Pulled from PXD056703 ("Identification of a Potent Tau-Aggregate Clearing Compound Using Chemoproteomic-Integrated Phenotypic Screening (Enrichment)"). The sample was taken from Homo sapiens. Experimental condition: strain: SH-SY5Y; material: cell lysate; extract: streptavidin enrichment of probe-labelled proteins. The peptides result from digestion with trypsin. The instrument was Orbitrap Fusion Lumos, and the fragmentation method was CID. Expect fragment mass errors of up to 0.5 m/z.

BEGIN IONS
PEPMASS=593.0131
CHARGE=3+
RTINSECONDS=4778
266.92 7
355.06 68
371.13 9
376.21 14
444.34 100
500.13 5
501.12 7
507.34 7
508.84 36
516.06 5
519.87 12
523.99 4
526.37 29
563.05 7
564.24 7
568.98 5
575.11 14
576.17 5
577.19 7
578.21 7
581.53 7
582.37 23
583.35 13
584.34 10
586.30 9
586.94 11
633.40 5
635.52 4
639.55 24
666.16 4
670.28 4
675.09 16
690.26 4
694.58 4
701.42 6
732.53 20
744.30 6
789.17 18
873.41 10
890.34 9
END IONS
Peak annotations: 376.21 is y1, 444.34 is y4(2+), 508.84 is y5(2+), 582.37 is y6(2+), 639.55 is y7(2+), 675.09 is y8(2+), 732.53 is y9(2+), 789.17 is y10(2+), 526.37 is y10(3+), 500.13 is b5, 890.34 is b8, 701.42 is b11(2+), 873.41 is b8-NH3
Proposed peptide: SLLDANFEPGK(+229.16)K(+229.16) 0.99
Mods: a TMT 6/10/11-plex tag on K11 and a TMT 6/10/11-plex tag on K12; Elemental formula: C75[13C]8H135N17[15N]2O23; Error: -0.7 ppm; Share of listed intensity explained: 55%; Bonds covered: 8 of 11; Organism: Homo sapiens; Precursor neutral mass: 1776.017 Da